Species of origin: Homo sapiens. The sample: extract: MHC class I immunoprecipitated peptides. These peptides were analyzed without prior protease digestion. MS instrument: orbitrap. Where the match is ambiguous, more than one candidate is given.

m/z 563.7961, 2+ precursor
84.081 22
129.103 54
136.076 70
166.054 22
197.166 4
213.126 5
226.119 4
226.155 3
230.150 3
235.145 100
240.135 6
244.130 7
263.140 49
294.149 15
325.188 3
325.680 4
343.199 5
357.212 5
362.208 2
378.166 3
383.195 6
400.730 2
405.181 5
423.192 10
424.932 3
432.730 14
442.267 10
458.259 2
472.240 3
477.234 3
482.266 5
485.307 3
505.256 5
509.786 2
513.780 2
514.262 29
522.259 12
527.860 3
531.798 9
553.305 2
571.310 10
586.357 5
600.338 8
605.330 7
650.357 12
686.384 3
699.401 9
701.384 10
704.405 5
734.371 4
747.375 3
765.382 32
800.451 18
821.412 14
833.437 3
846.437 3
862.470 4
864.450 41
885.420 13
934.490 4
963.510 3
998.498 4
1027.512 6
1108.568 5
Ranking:
#1 VYVDKVEKM(+15.99): 99%
Chemical formula: C50H83N11O16S; Explained intensity: 77%; Cleavages seen: 8 of 8; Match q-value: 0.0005; Protein's organism: Homo sapiens; Order taken from the database: none
Peak assignments:
166.05	y1
294.15	y2
423.19	y3
522.26	y4
650.36	y5
325.68	y5++
765.38	y6
383.20	y6++
864.45	y7
432.73	y7++
1027.51	y8
514.26	y8++
263.14	b2
362.21	b3
477.23	b4
605.33	b5
704.41	b6
833.44	b7
230.15	y2-CH4SO
405.18	y3-H2O
458.26	y4-CH4SO
586.36	y5-CH4SO
701.38	y6-CH4SO
747.38	y6-H2O
800.45	y7-CH4SO
846.44	y7-H2O
400.73	y7-CH4SO++
963.51	y8-CH4SO
505.26	y8-H2O++
686.38	b6-H2O
235.15	a2
531.80	precursor-CH4SO++
244.13	int DK
343.20	int VDK
357.21	int KVE
378.17	int YVD
442.27	int VDKV
472.24	int DKVE
485.31	int KVEK
84.08	imm K-NH3
136.08	imm Y